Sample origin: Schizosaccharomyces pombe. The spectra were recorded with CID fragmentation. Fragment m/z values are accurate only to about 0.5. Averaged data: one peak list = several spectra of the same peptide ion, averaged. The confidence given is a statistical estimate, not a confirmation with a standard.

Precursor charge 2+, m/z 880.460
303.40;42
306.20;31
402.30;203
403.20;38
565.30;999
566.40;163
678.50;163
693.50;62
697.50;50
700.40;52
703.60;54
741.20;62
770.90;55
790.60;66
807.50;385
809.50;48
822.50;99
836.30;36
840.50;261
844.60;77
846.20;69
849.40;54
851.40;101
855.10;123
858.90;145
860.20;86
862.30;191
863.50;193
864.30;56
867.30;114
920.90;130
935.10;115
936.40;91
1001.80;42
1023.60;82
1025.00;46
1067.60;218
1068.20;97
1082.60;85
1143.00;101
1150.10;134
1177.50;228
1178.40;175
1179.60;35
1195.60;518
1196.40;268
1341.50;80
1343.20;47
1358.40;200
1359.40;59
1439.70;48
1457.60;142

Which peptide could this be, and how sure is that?
E(pyro)GISLTSHQFIYVQR
Estimated probability: 99%
Not ruled out: none found

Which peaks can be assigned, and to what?
565.30: y4
1195.60: b11
807.50: b8 or y6-H2O
1196.40: b11 13C
1177.50: y9 or b11-H2O
402.30: y3
678.50: y5
566.40: y4 13C
1457.60: b13
936.40: y7-NH3
1082.60: b10
1341.50: b12-NH3
1439.70: b13-H2O
303.40: y2
403.20: y3 13C